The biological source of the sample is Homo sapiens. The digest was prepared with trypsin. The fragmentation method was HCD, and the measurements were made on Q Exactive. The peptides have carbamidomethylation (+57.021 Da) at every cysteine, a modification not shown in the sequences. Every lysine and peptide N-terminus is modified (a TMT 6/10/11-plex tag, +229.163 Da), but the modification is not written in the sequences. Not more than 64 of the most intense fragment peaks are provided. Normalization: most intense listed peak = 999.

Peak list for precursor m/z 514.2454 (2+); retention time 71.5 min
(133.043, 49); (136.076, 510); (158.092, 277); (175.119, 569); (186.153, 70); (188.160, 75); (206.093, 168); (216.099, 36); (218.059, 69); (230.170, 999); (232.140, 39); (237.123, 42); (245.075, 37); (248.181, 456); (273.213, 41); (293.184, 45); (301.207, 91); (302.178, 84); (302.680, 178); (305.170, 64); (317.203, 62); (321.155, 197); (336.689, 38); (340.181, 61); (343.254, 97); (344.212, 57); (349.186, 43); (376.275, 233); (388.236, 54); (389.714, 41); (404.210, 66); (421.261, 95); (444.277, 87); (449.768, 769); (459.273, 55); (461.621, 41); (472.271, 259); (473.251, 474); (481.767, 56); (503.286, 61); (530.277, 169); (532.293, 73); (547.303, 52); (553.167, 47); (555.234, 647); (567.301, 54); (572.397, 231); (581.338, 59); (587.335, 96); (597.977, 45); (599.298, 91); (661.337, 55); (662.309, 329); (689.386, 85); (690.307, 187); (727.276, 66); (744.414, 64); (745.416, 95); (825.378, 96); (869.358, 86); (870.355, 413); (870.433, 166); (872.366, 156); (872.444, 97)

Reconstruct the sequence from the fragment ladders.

Precursor m/z 514.2454 at 2+ works out to 1026.476 Da neutral mass.

y series (read from the C-terminus; start 19.018, water plus a proton):
y1 175.119: +156.101 = R
y? 555.234: +380.115 = a stretch of undetermined residues
y? 727.276: +172.042 = a gap that could be D + G
Step from the final y ion to the whole peptide (MH+): 300.21 = A with the terminal +229.16

b series from the N-terminal end, starting value H+ (1.007):
b1 301.207: +300.200 = A with the terminal +229.16
b3 473.251: +172.044 = a gap that could be D + G
b4 530.277: +57.026 = G
b5 690.307: +160.030 = C(+57.02)
Gap between the last b ion and the whole peptide (MH+, less water): 319.17 = a gap that could be R + Y

b 690.307 plus y 175.119 differs from the neutral mass plus two protons by 163.06 = Y

That gives A{172.044}GCYR; these steps do not settle the rest.

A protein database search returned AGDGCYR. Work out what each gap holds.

172.044: GD, 172.048 by calculation
Whole peptide: calculated 1026.476 Da, measured 1026.476.

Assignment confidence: 90%
Identified fragments: imm(C(cam)) 133.043; imm(Y) 136.076; y1-NH3+ 158.092; y1+ 175.119; tag ion 230.170; a1+ 273.213; b1+ 301.207; y2-NH3+ 321.155; b3+ 473.251; b4+ 530.277; y4+ 555.234; a5+ 662.309; b5+ 690.307; y6+ 727.276